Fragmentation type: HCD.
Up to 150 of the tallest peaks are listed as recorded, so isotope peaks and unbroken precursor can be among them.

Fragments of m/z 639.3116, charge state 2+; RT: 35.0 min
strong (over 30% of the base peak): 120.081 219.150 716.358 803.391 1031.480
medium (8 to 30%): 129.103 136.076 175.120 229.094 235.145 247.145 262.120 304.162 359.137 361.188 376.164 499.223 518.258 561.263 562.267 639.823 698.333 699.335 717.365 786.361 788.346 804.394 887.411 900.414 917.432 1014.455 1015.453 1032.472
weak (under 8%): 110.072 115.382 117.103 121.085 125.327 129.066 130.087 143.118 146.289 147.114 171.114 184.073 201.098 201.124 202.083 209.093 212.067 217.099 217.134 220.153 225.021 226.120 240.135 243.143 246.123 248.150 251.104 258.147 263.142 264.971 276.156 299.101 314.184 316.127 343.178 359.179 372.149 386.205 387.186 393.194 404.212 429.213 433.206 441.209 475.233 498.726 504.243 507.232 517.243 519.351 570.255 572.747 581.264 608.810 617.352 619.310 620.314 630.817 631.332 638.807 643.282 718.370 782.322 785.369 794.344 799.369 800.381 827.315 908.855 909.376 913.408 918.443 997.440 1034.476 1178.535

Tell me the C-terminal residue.
K, lysine.

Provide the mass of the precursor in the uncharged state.
Taking the proton mass 1.00728 off the m/z and then multiplying by 2 gives 1276.609 Da.

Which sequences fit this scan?
VFNNSPTNQEK
Confidence: near certain

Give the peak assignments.
147.11 = y1+; 276.16 = y2+; 404.21 = y3+; 518.26 = y4+; 619.31 = y5+; 716.36 = y6+; 803.39 = y7+; 917.43 = y8+; 1031.48 = y9+; 1178.54 = y10+; 247.15 = b2+; 361.19 = b3+; 475.23 = b4+; 129.10 = y1-H2O+; 130.09 = y1-NH3+; 258.15 = y2-H2O+; 386.21 = y3-H2O+; 387.19 = y3-NH3+; 785.37 = y7-H2O+; 786.36 = y7-NH3+; 393.19 = y7-H2O++; 900.41 = y8-NH3+; 1014.46 = y9-NH3+; 507.23 = y9-H2O++; 581.26 = y10-NH3++; 343.18 = b3-H2O+; 219.15 = a2+; 184.07 = int. NS-H2O; 201.10 = int. NN-CO; 202.08 = int. NS; 229.09 = int. NN; 262.12 = int. FN; 316.13 = int. NNS; 372.15 = int. NQE; 376.16 = int. FNN; 441.21 = int. PTNQ; 570.26 = int. PTNQE; 120.08 = immonium F; 121.09 = immonium F 13C; 220.15 = a2+ 13C; 248.15 = b2+ 13C; 620.31 = y5+ 13C; 717.37 = y6+ 13C; 718.37 = y6+ 13C2; 804.39 = y7+ 13C; 918.44 = y8+ 13C; 1015.45 = y9-NH3+ 13C

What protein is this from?
Probable methyltransferase-like protein 25 (METTL25, Q8N6Q8), residues 261 to 271.